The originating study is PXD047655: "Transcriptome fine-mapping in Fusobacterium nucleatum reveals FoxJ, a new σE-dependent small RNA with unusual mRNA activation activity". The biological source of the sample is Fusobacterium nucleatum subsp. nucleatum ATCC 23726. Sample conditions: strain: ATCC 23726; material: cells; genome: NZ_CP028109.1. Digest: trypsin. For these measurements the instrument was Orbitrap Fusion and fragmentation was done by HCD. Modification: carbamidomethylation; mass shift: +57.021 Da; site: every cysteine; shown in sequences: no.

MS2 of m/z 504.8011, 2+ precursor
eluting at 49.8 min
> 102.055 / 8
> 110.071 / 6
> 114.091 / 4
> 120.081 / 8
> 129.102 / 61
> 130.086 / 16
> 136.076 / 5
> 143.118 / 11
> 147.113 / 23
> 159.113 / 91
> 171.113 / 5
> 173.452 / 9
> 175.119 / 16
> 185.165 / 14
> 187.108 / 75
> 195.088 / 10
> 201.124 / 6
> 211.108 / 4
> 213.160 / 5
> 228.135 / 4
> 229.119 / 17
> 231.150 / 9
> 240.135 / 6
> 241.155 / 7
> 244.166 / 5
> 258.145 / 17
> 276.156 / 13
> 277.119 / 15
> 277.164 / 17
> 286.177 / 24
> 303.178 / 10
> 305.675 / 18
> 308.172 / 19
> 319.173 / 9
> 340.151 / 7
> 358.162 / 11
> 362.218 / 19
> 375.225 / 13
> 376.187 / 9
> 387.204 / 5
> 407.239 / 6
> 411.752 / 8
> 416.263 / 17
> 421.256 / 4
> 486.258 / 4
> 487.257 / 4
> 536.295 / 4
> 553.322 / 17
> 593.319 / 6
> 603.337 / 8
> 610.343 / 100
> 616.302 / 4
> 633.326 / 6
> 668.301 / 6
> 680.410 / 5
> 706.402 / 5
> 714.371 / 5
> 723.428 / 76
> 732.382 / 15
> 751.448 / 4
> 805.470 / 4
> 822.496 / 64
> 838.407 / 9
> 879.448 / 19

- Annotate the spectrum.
  175.119 y1 +R
303.178 y2 +Q
416.263 y3 +I
553.322 y4 +H
277.164 y4 2+
610.343 y5 +G
305.675 y5 2+
723.428 y6 +L
362.218 y6 2+
822.496 y7 +V
411.752 y7 2+
187.108 b2 +SV
286.177 b3 +V
536.295 y4-NH3
593.319 y5-NH3
706.402 y6-NH3
805.470 y7-NH3
159.113 a2
143.118 internal LG-CO
171.113 internal LG
185.165 internal VL-CO
195.088 internal GH
213.160 internal VL
308.172 internal LGH
407.239 internal VLGH
421.256 internal LGHI
110.071 imm(H)

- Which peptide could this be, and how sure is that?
  SVVLGHIQR, 99%